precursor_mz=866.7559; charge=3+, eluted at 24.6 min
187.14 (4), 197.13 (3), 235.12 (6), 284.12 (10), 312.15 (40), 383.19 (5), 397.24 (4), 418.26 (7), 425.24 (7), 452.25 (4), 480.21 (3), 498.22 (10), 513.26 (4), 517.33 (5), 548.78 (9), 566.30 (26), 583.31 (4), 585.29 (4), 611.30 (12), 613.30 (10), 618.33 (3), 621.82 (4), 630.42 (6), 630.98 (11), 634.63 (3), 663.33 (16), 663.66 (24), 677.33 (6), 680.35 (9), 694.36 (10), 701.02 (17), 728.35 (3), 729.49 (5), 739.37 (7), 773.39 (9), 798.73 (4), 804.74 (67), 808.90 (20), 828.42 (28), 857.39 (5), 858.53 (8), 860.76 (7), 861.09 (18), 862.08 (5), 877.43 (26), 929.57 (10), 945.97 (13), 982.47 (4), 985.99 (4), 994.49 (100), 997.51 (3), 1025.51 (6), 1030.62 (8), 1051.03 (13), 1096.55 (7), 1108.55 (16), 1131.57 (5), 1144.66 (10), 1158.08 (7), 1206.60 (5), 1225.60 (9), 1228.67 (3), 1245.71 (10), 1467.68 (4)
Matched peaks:
mz,ion
618.33,y6
452.25,y8 2+ +RE
566.30,y10 2+ +VE
680.35,y12 2+ +LD
773.39,y14 2+ +GE
808.90,y15 2+ +A
877.43,y16 2+ +H
945.97,y17 2+ +H
994.49,y18 2+ +P
1051.03,y19 2+ +L
1108.55,y20 2+ +D
1158.08,y21 2+ +V
1206.60,y22 2+ +P
804.74,y22 3+
828.42,y23 3+ +A
284.12,b3 +DAP
383.19,b4 +V
498.22,b5 +D
611.30,b6 +L
982.47,b9 +PHH
1467.68,b14
480.21,b5-H2O
583.31,a6
860.76,precursor-H2O 3+
861.09,precursor-NH3 3+
197.13,int(PV)
235.12,int(PH)
312.15,int(PVD)
425.24,int(PVDL)
Sequence: DAPVDLPHHAGELDVEREMAGLAR
P(correct): 90%
Mods: none; Formula: C110H176N34O37S; Calculated monoisotopic mass: 2597.2656 Da; Error: -7.6 ppm; Bonds covered: 14 of 23; From protein: Probable glycine dehydrogenase (decarboxylating) subunit 1 (gcvPA, B8H4V4); Protein's organism: Caulobacter vibrioides
Likely co-fragmented peptide: TIHRDAPSFAEQTNTAEVLVTGIK [z=3] - y4 418.26, y5 517.33, y6 630.42, b6 694.36, y7 729.49, y8 858.53, y9 929.57, b9 1025.51, b10 1096.55, y11 1144.66, b11 1225.60, y12 1245.71

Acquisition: In terms of species, the sample is from Caulobacter vibrioides NA1000. Digested with trypsin. Spectra were recorded on Q Exactive using HCD fragmentation.